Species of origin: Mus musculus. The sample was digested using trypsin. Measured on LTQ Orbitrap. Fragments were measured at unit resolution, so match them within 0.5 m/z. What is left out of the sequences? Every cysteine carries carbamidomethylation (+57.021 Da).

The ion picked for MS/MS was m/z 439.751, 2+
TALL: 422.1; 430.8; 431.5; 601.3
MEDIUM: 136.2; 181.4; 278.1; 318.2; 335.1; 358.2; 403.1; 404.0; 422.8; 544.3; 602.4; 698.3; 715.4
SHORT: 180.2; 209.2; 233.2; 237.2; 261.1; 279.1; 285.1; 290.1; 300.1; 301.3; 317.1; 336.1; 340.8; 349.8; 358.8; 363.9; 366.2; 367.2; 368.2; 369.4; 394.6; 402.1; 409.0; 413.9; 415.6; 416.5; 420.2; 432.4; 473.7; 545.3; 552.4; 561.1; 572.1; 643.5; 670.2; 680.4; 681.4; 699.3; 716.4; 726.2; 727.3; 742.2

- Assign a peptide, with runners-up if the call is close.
  YNGLIHR[Label:13C(6)] (confidence 99%)

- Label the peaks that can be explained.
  [(261.1, "b2-NH3"), (278.1, "b2"), (317.1, "b3-H2O"), (318.2, "y2"), (335.1, "b3"), (358.2, "y6^2+"), (420.2, "a4"), (430.8, "parent-H2O^2+"), (601.3, "y5"), (602.4, "y5 M+1"), (680.4, "b6-H2O"), (698.3, "b6"), (699.3, "b6 M+1"), (715.4, "y6"), (716.4, "y6 M+1")]

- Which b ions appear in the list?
  b2, b3 and b6.

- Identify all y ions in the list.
  y2, y5 and y6.